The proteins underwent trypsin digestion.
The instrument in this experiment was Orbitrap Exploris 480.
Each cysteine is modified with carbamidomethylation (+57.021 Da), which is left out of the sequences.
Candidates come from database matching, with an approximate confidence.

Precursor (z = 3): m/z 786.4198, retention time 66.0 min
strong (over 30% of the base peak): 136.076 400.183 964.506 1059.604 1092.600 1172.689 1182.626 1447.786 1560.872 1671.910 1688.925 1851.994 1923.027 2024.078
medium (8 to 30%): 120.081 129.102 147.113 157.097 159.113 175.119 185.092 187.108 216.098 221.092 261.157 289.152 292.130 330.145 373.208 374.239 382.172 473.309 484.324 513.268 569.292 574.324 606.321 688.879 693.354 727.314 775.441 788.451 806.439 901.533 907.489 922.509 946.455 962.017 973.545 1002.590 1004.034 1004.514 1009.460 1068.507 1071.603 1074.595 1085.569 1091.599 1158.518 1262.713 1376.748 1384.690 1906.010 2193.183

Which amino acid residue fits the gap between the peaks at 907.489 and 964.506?
Observed difference: 57.017. Matching residue: glycine (G). Residue mass: 57.021.

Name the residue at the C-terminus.
Arginine, R.

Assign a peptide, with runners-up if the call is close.
- YGLTAYQIANGLKGTLSGTTATR (prob. 0.99)

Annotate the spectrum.
1851.994: y18, 2024.078: y20, 1447.786: y15, 964.506: y10, 1923.027: y19, 136.076: Y immonium, 1688.925: y17, 1560.872: y16, 1092.600: y11, 1671.910: y17-17, 1074.595: y11-18, 221.092: b2, 1262.713: y13, 693.354: y7, 1376.748: y14, 175.119: y1, 907.489: y9, 806.439: y8, 962.017: y19(2+), 292.130: int. YQ, 1906.010: y19-17, 606.321: y6, 688.879: y14(2+), 1004.034: y20-17(2+)